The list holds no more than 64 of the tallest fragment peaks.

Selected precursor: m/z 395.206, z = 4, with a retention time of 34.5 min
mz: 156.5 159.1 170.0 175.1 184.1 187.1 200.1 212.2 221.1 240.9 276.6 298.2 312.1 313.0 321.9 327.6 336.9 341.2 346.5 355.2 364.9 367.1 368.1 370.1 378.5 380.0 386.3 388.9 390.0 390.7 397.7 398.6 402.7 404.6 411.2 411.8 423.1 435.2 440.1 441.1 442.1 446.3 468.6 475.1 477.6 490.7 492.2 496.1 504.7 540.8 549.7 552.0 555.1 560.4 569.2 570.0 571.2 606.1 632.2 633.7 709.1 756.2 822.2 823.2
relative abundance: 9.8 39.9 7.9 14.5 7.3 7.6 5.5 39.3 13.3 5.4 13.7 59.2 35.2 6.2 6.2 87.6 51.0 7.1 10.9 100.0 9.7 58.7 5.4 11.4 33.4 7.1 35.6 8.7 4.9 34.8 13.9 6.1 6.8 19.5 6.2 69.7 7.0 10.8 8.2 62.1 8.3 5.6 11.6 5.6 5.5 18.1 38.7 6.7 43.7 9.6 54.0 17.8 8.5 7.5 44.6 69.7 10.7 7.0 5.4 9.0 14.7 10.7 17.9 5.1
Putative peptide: [+229.1629]-HLDNLWEEHR
Match probability: 99%
Elemental formula: C67[13C]4H105N20[15N]O20
Calculated mass: 1576.7949 Da
Backbone bonds with an ion: 9 of 9
From protein: E3 ubiquitin-protein ligase RNF14 (Rnf14, Q9JI90)
Location: 109-118
Residues whose order the peaks leave open: none
What each peak is: b4^2 = 355.2; b5^2 = 411.8; y4 = 570.0; y3 = 441.1; b3^2 = 298.2; b1 = 367.1; y8^2 = 549.7; b7^2 = 569.2; b6^2 = 504.7; Imm-W = 159.1; y7^2 = 492.2; y2 = 312.1; prec-H2O^4 = 390.7; y5^2 = 378.5; y9^3 = 404.6; b5 = 822.2; b4 = 709.1; y1 = 175.1; y3^2 = 221.1; b9^3 = 468.6; y6^2 = 435.2; y4 isotope = 571.2; y5 = 756.2; y2^2 = 156.5; y8-H2O^2 = 540.8; b8^2 = 633.7; y3 isotope = 442.1; b1^2 = 184.1; y3-H2O = 423.1; y9^2 = 606.1; b1 isotope = 368.1; b5 isotope = 823.2

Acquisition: Source species: Mus musculus. Digestion: trypsin. Peptide fragmentation: CID. Fragment tolerance: 0.5 m/z.